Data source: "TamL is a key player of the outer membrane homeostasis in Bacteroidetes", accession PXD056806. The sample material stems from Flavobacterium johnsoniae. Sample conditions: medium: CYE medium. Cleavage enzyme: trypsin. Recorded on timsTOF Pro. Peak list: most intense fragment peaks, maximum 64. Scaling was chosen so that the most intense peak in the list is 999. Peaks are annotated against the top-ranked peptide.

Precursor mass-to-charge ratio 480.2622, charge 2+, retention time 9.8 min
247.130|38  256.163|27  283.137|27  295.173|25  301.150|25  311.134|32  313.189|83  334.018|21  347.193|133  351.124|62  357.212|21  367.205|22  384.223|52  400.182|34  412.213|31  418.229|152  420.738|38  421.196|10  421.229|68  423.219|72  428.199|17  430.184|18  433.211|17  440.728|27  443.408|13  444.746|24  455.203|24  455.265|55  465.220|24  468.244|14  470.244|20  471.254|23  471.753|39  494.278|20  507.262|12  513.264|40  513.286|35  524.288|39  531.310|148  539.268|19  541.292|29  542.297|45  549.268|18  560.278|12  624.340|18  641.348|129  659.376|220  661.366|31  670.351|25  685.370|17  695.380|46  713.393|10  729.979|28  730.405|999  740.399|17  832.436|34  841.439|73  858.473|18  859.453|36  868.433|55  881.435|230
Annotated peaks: 347.193 = y_3 +AEK, 418.229 = y_4 +A, 531.310 = y_5 +L, 659.376 = y_6 +Q, 730.405 = y_7 +A, 858.473 = y_8 +Q, 301.150 = b_3 +TQA, 542.297 = b_5 +QL, 713.393 = y_7-NH3, 841.439 = y_8-NH3, 420.738 = y_8-H2O²⁺, 421.229 = y_8-NH3²⁺, 283.137 = b_3-H2O, 524.288 = b_5-H2O, 471.254 = precursor-H2O²⁺, 471.753 = precursor-NH3²⁺, 313.189 = internal AQL, 384.223 = internal AQLA
Suggested sequence: TQAQLAAEK
Confidence: 99%
Elemental formula: C40H70N12O15; Calculated mass: 958.5084 Da; Error: +1.5 ppm; Matched intensity: 59%; Bonds covered: 6 of 8; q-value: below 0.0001; Protein: Protein involved in gliding motility SprD (SAMN05444388_108159, A0A1M5RII7); Residues: 569-577; Protein's organism: Flavobacterium johnsoniae